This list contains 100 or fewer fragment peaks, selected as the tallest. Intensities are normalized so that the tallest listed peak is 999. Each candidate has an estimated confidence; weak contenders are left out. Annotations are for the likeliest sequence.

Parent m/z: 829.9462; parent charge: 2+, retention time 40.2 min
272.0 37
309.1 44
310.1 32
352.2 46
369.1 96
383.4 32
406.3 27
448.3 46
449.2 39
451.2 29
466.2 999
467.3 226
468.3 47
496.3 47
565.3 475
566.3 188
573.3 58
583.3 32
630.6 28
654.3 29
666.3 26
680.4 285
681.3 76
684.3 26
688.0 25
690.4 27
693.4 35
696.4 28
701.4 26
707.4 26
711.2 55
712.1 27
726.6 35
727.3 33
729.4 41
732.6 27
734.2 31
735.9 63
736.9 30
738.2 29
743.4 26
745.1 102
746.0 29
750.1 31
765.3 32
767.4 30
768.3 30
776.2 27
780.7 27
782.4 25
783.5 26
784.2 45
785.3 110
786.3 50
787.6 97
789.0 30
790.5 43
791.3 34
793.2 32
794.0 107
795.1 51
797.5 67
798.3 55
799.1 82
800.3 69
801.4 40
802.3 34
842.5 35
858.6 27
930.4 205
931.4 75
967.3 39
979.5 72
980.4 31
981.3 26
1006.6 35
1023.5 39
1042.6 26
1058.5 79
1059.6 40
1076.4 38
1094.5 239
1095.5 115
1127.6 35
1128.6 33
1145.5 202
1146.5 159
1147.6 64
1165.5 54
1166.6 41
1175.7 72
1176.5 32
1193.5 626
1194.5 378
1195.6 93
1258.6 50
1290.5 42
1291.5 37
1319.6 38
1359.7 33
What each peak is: {"369.1": "y3", "466.2": "y4", "565.3": "y5", "680.4": "y6", "930.4": "y8", "1058.5": "y9", "1145.5": "y10", "1258.6": "y11", "745.1": "y13^2", "729.4": "b7", "842.5": "b8", "979.5": "b9", "1094.5": "b10", "1193.5": "b11", "1290.5": "b12", "1127.6": "y10-H2O", "785.3": "y14-H2O^2", "496.3": "b5-H2O", "583.3": "b6-H2O", "1076.4": "b10-H2O", "701.4": "a7", "467.3": "y4 13C", "566.3": "y5 13C", "681.3": "y6 13C", "931.4": "y8 13C", "980.4": "b9 13C", "1059.6": "y9 13C", "1095.5": "b10 13C", "1146.5": "y10 13C", "1194.5": "b11 13C", "1291.5": "b12 13C"}
Potential peptides:
1) AVETLSQIHDVPPPR (confident)
Modified residues: none; Error: -0.6 ppm; Bond coverage: 10 of 14; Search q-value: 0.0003; Protein's organism: Trypanosoma cruzi; Order taken from the database: A1-V2, E3-T4, P13-R15

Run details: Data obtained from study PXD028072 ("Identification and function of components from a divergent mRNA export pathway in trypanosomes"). Sample species: Trypanosoma cruzi Dm28c. Conditions of this sample: strain: Dm28c; treatment: pull-down bait TcSub2. The digestion used trypsin. The spectra were recorded on LTQ Orbitrap XL ETD. Fragment m/z values are accurate only to about 0.5.